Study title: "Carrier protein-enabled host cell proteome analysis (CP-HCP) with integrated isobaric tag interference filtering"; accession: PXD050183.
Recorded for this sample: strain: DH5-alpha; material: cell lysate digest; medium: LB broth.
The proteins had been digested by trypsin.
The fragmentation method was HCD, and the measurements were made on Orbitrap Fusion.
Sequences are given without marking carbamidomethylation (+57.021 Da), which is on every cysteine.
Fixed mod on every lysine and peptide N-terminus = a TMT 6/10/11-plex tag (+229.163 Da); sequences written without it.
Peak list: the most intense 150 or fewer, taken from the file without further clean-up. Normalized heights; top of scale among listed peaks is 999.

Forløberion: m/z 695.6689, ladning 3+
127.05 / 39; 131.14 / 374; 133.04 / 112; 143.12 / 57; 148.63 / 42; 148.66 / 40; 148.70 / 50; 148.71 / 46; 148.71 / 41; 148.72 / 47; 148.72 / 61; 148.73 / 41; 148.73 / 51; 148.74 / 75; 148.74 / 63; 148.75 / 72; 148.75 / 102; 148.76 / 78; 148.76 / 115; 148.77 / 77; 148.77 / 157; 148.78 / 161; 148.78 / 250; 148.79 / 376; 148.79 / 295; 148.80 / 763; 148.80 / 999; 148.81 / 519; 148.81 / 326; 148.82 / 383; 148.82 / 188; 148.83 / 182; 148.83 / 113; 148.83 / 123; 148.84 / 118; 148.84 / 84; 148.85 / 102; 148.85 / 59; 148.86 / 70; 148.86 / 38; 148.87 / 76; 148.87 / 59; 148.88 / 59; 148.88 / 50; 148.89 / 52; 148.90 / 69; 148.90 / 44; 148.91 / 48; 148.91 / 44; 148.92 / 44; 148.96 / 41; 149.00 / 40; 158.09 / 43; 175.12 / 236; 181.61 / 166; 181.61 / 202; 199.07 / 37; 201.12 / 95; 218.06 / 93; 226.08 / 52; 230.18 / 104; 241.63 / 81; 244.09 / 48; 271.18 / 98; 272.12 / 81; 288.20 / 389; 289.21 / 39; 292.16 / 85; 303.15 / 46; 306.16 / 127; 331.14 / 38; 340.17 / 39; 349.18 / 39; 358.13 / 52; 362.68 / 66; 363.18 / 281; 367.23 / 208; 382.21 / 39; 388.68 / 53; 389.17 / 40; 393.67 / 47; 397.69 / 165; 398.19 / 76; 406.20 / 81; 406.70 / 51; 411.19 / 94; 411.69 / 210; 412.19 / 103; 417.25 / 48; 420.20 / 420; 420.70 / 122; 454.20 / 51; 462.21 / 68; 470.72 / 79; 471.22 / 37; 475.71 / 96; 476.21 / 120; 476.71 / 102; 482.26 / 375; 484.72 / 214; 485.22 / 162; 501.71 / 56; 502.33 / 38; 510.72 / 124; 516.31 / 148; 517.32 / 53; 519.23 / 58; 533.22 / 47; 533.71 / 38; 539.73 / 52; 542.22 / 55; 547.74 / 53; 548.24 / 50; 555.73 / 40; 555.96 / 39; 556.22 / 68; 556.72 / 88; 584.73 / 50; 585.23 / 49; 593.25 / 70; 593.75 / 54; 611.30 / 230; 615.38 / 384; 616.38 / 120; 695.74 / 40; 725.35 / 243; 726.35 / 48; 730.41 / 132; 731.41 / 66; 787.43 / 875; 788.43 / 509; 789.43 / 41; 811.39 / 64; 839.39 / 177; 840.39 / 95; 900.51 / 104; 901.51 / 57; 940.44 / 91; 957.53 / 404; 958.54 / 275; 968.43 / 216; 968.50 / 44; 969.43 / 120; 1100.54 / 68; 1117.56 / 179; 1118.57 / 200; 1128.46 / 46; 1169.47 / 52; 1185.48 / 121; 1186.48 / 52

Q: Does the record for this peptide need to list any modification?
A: Nope.

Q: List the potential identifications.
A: HDENNECGIGDVVEIR
Certainty: almost certain, 99%

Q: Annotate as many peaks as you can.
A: 787.43 [y7+] | 788.43 [y7+ isotope] | 420.20 [b5++] | 957.53 [y9+] | 288.20 [y2+] | 615.38 [y5+] | 482.26 [b2+] | 131.14 [reporter ion] | 363.18 [b4++] | 958.54 [y9+ isotope] | 725.35 [b4+] | 175.12 [y1+] | 611.30 [b3+] | 968.43 [b6+] | 484.72 [b6++] | 411.69 [b5-NH3++] | 367.23 [b1+] | 1118.57 [y10+ isotope] | 1117.56 [y10+] | 839.39 [b5+] | 485.22 [b6++ isotope] | 516.31 [y4+] | 730.41 [y6+] | 306.16 [b3++] | 420.70 [b5++ isotope] | 1185.48 [b8+] | 476.21 [b6-NH3++] | 616.38 [y5+ isotope] | 969.43 [b6+ isotope] | 133.04 [imm. C(cam)] | 900.51 [y8+] | 412.19 [b5-NH3++ isotope] | 476.71 [b6-NH3++ isotope] | 271.18 [y2-NH3+] | 475.71 [b6-H2O++] | 840.39 [b5+ isotope] | 411.19 [b5-H2O++] | 218.06 [int CG] | 940.44 [a6+] | 556.72 [b7-NH3++ isotope] | 241.63 [b2++] | 272.12 [int GDV] | 593.25 [b8++] | 1100.54 [y10-NH3+] | 556.22 [b7-NH3++] | 731.41 [y6+ isotope] | 811.39 [a5+] | 901.51 [y8+ isotope] | 593.75 [b8++ isotope] | 517.32 [y4+ isotope] | 1186.48 [b8+ isotope] | 226.08 [int EN-H2O] | 584.73 [b8-NH3++] | 585.23 [b8-NH3++ isotope] | 417.25 [y3+] | 244.09 [int EN] | 726.35 [b4+ isotope] | 1128.46 [b7+] | 158.09 [y1-NH3+] | 789.43 [y7+ 2nd isotope] | 555.73 [b7-H2O++] | 289.21 [y2+ isotope] | 331.14 [int CGI]

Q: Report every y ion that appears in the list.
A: y1, y2, y3, y4, y5, y6, y7, y8, y9 and y10.